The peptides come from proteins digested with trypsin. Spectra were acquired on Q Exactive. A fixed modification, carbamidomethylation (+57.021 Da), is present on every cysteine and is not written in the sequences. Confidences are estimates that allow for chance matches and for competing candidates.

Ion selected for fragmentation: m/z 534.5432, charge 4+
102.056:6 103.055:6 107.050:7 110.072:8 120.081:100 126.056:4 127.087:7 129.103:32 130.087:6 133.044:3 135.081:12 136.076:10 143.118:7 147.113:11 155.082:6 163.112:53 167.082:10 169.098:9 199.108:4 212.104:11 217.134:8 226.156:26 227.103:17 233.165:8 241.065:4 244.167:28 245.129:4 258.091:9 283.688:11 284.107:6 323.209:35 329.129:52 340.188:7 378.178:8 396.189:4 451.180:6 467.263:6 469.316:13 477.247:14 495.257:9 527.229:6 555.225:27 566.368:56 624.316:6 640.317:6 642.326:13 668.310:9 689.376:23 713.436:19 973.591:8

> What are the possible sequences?
  CPAPELPGGPSVFIFPPKPK (firm)

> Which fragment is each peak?
147.113 (y1), 244.167 (y2), 469.316 (y4), 566.368 (y5), 283.688 (y5^2+), 713.436 (y6), 973.591 (y8), 258.091 (b2), 329.129 (b3), 555.225 (b5), 668.310 (b6), 129.103 (y1-18), 130.087 (y1-17), 226.156 (y2-18), 133.044 (a1), 527.229 (a5), 640.317 (a6), 127.087 (int. PG-28), 155.082 (int. PG), 169.098 (int. PA), 199.108 (int. PE-28), 212.104 (int. PGG), 217.134 (int. FP-28), 227.103 (int. PE), 245.129 (int. FP), 323.209 (int. PPK), 340.188 (int. PEL), 396.189 (int. PGGPS), 495.257 (int. PGGPSV), 102.056 (imm(E)), 120.081 (imm(F))

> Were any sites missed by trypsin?
Missed sites: 0.

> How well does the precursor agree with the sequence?
The calculated m/z is 534.5394, so the error is +7.1 ppm.